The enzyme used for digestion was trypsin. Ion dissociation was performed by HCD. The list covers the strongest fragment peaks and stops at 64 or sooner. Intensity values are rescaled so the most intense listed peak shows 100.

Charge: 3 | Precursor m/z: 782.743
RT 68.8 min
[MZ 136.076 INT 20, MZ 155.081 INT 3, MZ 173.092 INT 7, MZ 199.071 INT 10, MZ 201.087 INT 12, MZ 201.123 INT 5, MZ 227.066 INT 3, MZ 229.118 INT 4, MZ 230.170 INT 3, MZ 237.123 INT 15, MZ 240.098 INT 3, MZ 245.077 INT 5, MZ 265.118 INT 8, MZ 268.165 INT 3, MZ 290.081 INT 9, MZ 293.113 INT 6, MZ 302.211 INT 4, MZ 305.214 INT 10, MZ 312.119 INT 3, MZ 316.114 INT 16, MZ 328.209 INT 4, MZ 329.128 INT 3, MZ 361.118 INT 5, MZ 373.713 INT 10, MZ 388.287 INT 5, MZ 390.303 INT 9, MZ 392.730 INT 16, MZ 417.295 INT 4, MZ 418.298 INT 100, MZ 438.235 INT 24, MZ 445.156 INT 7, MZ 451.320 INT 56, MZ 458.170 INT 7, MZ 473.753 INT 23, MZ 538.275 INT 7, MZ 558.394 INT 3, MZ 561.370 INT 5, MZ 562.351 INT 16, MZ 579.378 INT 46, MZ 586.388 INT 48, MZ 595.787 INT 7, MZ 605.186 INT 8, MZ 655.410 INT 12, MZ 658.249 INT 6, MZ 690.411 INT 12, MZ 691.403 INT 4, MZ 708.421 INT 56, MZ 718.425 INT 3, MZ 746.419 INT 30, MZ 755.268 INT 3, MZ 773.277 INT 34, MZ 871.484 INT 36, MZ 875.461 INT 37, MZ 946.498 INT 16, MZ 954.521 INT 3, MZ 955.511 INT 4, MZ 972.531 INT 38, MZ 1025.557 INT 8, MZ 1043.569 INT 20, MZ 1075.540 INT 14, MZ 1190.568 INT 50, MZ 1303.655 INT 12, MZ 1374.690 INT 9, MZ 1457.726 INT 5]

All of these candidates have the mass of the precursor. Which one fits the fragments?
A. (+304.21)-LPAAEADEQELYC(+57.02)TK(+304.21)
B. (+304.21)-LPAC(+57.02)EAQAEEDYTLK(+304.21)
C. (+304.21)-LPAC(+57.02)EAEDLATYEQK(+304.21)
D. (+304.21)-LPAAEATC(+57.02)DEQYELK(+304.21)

The answer is C. The b and y ion matches total 7 for A, 6 for B, 15 for C and 3 for D.

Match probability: 99%
Identified fragments:
418.298  b1
451.320  y1
708.421  y3
1190.568  b8
586.388  b3
579.378  y2
972.531  y5
875.461  b5
871.484  y4
746.419  b4
1043.569  y6
136.076  imm Y
562.351  y2-NH3
946.498  b6
316.114  AED internal
237.123  TY-CO internal
1075.540  b7
690.411  y3-H2O
1303.655  b9
201.087  EA internal
305.214  cleaved tag
1374.690  b10
390.303  a1
290.081  C(+57.02)E internal
265.118  TY internal
1025.557  y6-H2O
458.170  PAC(+57.02)E internal
445.156  EAED internal
173.092  AT internal
293.113  YE internal
658.249  PAC(+57.02)EAE internal
245.077  ED internal
201.123  DL-CO internal
1457.726  b11-H2O
361.118  AC(+57.02)E internal
561.370  y2-H2O
229.118  DL internal
955.511  y5-NH3
227.066  ED-H2O internal
329.128  PAC(+57.02) internal
718.425  a4
954.521  y5-H2O
155.081  AT-H2O internal
558.394  a3